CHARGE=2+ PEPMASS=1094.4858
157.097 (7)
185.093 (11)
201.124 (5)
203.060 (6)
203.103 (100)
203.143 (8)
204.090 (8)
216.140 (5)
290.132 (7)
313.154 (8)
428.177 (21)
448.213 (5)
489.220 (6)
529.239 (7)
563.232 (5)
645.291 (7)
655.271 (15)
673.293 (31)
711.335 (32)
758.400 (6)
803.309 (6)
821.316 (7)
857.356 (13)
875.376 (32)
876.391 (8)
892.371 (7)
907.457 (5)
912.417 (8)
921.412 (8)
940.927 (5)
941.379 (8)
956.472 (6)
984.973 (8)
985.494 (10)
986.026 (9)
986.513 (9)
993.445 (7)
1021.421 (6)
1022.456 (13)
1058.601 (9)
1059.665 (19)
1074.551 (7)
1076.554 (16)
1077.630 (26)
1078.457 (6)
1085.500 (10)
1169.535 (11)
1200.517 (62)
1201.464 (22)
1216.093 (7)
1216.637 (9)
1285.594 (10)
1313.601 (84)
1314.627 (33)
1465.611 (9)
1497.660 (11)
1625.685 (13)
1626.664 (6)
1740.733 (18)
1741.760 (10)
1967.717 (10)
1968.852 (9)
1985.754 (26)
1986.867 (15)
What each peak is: y2 +PS at 203.10, y3 +S at 290.13, y5 +TG at 448.21, y6 +D at 563.23, y9 +PSQ at 875.38, y19++ at 1022.46, b10 at 1085.50, b11 +D at 1200.52, b12 +L at 1313.60, b14 +PS at 1497.66, b16 +QD at 1740.73, b17++ +T at 921.41, b19++ +GS at 993.45, y2-H2O at 185.09, y9-H2O at 857.36, b17-H2O++ at 912.42, b18-H2O++ at 940.93, b19-NH3 at 1968.85, a12 at 1285.59, internal PSQ at 313.15, internal PSQD at 428.18
Best candidate: GSPSGMRPWEDLPSQDTGSPS
Posterior probability: 99%
Modified residues: none
Formula: C91H138N26O35S
Calculated monoisotopic mass: 2186.9539 Da
Precursor error: +1.5 ppm
Bonds covered: 10 of 20
Protein's organism: Homo sapiens
Measured neutral mass: 2186.957 Da
Residues whose order the peaks leave open: G1-S2, P3-E10, P13-S14, P20-S21

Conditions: The analysed material came from Homo sapiens. Sample details: material: blood serum; clinical group: healthy; extract: endogenous peptides (below 10 kDa ultrafiltrate, C18 desalted). No protease was added before measurement. The spectra were recorded on Q Exactive HF.